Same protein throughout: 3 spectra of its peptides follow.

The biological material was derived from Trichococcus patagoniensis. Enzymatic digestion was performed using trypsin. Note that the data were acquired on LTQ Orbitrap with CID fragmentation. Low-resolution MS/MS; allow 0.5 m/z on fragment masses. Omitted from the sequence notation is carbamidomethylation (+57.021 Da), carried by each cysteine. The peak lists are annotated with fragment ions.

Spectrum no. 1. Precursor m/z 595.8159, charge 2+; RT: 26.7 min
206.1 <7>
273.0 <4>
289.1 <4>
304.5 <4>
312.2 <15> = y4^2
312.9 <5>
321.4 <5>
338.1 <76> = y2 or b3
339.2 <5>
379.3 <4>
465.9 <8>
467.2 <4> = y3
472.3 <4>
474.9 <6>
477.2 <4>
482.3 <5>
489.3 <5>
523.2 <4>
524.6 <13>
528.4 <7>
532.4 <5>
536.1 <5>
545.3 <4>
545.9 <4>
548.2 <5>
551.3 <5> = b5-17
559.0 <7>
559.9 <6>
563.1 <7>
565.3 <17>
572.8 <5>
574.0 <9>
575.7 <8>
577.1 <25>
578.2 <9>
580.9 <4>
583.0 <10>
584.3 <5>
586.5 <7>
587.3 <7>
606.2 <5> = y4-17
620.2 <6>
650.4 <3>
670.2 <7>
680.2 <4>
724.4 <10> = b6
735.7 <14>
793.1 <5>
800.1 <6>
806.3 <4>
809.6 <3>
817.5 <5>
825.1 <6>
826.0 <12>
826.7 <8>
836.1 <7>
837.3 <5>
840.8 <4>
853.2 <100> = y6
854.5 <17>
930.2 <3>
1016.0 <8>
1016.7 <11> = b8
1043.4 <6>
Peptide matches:
1. [-17.0265]-QLLTEREYR	fairly confident, 95%

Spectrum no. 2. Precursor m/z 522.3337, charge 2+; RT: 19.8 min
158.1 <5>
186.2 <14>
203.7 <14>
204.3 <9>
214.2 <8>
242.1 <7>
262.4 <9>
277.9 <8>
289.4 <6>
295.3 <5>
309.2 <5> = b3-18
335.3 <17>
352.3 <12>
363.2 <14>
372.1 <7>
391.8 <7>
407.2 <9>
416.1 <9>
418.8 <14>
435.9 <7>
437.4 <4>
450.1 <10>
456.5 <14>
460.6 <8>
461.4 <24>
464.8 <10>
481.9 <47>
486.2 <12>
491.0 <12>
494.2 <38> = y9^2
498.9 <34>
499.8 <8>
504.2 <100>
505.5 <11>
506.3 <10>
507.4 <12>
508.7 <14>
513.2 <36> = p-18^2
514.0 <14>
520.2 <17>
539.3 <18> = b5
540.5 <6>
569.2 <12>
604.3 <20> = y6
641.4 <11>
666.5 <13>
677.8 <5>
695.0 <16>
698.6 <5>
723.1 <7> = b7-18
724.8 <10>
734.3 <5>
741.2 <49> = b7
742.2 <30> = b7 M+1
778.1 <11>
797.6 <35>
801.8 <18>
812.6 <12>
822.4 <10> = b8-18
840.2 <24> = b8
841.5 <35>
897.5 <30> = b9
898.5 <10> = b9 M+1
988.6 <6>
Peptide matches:
1. GRLLVTTVGK	confident, 98%

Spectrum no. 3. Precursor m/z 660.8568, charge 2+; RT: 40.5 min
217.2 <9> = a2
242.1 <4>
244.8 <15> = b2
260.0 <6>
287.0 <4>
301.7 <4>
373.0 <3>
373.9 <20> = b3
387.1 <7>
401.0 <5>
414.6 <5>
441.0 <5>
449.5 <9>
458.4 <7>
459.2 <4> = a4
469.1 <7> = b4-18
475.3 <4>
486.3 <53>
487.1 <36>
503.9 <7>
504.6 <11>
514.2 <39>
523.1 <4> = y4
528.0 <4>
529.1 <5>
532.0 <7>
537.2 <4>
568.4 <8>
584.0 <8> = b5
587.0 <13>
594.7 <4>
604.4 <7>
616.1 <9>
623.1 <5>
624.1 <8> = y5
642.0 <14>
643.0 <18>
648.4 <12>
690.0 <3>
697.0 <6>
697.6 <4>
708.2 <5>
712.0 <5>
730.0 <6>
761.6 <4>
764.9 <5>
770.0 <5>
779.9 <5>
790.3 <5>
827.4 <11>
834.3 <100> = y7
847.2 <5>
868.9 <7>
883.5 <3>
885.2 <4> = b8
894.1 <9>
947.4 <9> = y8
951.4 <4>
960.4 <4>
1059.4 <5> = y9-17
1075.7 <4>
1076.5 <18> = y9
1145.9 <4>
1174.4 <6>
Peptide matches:
1. IMELPITSNFR	confident, 99%

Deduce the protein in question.
DNA-directed RNA polymerase subunit beta' (rpoC, A0A2T5IJC0).

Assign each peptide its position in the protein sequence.
QLLTEREYR (148-156), GRLLVTTVGK (555-564), IMELPITSNFR (758-768).

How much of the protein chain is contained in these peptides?
covered=30; length=1214 residues; coverage=2%